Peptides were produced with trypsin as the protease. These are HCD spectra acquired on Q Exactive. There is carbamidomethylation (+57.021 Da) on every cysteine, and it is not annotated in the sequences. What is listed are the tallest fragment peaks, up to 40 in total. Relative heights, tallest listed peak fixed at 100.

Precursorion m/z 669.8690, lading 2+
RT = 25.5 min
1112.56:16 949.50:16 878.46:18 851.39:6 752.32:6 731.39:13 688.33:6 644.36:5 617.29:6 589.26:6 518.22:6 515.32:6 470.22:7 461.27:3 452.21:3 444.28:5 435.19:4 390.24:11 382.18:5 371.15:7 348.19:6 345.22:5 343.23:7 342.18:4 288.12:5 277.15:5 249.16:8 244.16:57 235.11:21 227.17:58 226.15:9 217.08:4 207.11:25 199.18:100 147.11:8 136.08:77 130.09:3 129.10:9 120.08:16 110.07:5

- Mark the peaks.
  y1 (147.11), y2 (244.16), y3 (343.23), y4 (444.28), y5 (515.32), y6 (644.36), y7 (731.39), y8 (878.46), y9 (949.50), y10 (1112.56), b2 (227.17), b3 (390.24), b4 (461.27), y1-H2O (129.10), y1-NH3 (130.09), y2-H2O (226.15), a2 (199.18), internal YA-CO (207.11), internal SE (217.08), internal YA (235.11), internal LY-CO (249.16), internal LY (277.15), internal SEA (288.12), internal LYA (348.19), internal YAF (382.18), internal AFSE (435.19), immonium F (120.08), immonium Y (136.08)

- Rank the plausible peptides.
    LLYAFSEATVPK (99%)